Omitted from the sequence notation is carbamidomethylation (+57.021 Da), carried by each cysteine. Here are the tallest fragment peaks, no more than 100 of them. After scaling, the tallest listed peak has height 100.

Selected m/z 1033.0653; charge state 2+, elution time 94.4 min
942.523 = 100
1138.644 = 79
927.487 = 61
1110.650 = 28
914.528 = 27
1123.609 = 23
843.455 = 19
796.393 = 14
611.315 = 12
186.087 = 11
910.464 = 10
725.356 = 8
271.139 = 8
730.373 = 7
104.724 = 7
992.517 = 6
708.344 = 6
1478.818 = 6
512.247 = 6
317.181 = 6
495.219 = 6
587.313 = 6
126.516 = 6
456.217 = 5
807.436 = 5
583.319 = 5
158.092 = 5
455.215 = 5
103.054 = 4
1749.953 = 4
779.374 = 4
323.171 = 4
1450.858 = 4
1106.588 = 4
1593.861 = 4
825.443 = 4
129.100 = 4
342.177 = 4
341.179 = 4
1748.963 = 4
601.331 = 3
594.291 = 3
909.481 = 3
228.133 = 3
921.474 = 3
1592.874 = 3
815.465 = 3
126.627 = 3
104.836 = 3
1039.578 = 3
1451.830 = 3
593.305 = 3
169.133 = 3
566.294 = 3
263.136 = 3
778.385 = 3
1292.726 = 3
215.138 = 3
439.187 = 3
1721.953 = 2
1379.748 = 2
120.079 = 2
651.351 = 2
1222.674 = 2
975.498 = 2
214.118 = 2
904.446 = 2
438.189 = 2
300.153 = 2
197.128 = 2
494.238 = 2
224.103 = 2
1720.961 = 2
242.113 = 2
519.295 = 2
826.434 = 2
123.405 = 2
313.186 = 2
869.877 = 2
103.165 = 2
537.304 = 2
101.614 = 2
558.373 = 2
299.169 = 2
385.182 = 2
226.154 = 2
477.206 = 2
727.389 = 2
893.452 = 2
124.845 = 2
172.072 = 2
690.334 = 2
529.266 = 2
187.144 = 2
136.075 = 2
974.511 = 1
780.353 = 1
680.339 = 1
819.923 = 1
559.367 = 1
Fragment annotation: y3 at 317.181, y6 at 587.313, y10 at 927.487, y12 at 1123.609, y13 at 1222.674, b5 at 601.331, b6 at 730.373, b7 at 843.455, b8 at 942.523, b9 at 1039.578, b10 at 1138.644, b12 at 1292.726, b13 at 1379.748, b14 at 1478.818, b15 at 1592.874, b16^2+ at 825.443, b17 at 1748.963, y3-18 at 299.169, y3-17 at 300.153, y10-18 at 909.481, y10-17 at 910.464, y12-17 at 1106.588, b5-18 at 583.319, b7-17 at 826.434, a7 at 815.465, a8 at 914.528, a10 at 1110.650, a17 at 1720.961, NA-28 internal at 158.092, VP-28 internal at 169.133, NG internal at 172.072, NA internal at 186.087, IT-28 internal at 187.144, VP internal at 197.128, VN internal at 214.118, IT internal at 215.138, PGS-18 internal at 224.103, PGS internal at 242.113, VNG internal at 271.139, VPGS internal at 341.179, GVNA internal at 342.177, NGVN internal at 385.182, PGSVNG internal at 512.247, PVPGSV internal at 537.304, a17 iso1 at 1721.953, b17 iso1 at 1749.953
Best match: TRITEELVPVPGSVNGVNAL, 0.99
Theoretical neutral mass: 2064.1215 Da
Precursor mass error: -2.6 ppm
Share of listed intensity explained: 73%
Bond coverage: 12 of 19
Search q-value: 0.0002
Observed mass: 2064.116 Da

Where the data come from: Sampled organism(s): Homo sapiens. Sample conditions: material: prefrontal cortex, sarkosyl-insoluble filament extract; clinical group: FTLD-TDP type C; extract: sarkosyl-insoluble, chymotrypsin digest; fraction: 4. The protein sample was treated with chymotrypsin for digestion. MS instrument: Q Exactive Plus | fragmentation: HCD.